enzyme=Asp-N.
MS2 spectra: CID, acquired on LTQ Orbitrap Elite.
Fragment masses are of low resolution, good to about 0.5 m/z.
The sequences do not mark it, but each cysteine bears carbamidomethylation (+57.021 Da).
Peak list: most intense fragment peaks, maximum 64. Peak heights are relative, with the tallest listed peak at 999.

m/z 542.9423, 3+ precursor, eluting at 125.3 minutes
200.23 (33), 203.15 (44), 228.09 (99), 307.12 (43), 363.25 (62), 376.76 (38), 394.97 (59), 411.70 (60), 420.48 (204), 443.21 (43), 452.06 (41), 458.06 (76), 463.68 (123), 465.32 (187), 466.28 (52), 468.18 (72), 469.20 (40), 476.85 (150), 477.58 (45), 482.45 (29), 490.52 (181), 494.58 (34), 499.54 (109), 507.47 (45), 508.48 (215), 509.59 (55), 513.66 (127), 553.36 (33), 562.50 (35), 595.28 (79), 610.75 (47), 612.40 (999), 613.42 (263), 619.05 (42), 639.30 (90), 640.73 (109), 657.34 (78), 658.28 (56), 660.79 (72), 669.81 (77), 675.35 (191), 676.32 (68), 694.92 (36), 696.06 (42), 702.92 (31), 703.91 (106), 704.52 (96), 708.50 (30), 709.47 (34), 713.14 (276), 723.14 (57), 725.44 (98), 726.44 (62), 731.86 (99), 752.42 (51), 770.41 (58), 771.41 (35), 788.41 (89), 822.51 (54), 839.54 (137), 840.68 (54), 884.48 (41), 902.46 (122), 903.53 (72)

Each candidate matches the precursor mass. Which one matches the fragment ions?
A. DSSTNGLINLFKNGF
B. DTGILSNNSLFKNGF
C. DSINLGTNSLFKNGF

Choose A, DSSTNGLINLFKNGF. Matched b and y ions by option: 18 for A, 9 for B and 11 for C.

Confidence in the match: confident, 99%
Peak assignments: y4+ = 465.32, y5+ +F = 612.40, y6+ +L = 725.44, y7+ +N = 839.54, y7++ = 420.48, y8++ +I = 476.85, y11++ +NGL = 619.05, y13++ +ST = 713.14, b2+ +DS = 203.15, b7+ = 675.35, b8+ +I = 788.41, b9+ +N = 902.46, b10++ +L = 508.48, b13++ +FKN = 702.92, b14++ +G = 731.86, y13-H2O++ = 703.91, b7-H2O+ = 657.34, b8-H2O+ = 770.41, b9-H2O+ = 884.48, b10-H2O++ = 499.54, y4+ 13C = 466.28, y5+ 13C = 613.42, b7+ 13C = 676.32, y7+ 13C = 840.68, b9+ 13C = 903.53